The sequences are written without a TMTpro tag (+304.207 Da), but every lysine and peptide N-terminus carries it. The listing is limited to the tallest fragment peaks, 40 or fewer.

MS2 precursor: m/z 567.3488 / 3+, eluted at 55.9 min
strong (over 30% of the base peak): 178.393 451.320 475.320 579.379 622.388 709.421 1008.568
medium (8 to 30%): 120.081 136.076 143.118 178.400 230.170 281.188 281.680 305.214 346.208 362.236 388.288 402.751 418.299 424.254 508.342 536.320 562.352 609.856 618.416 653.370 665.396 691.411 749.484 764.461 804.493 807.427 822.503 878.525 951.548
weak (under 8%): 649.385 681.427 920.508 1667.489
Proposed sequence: GLFSIEGLQK
Reliability: 99%
Molecular formula: C66[13C]14H132N14[15N]4O21
Monoisotopic mass: 1699.0166 Da
Mass error: +4.7 ppm
Backbone bonds with an ion: 9 of 9
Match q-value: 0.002
Taxon: Saccharomyces cerevisiae
Neutral mass: 1699.025 Da
Residues the ladder does not order: none
Peak assignments: 120.081: immonium F, 281.680: y2-NH3++, 305.214: whole tag, 362.236: b1, 451.320: y1, 475.320: b2, 562.352: y2-NH3, 579.379: y2, 622.388: b3, 681.427: a4, 691.411: b4-H2O, 709.421: b4, 749.484: y4, 804.493: b5-H2O, 822.503: b5, 878.525: y5, 951.548: b6, 1008.568: b7

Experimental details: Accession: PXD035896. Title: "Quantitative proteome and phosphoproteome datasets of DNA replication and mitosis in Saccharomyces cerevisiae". Material from Saccharomyces cerevisiae was analysed. Protein digestion was performed with trypsin. The fragments were produced by HCD.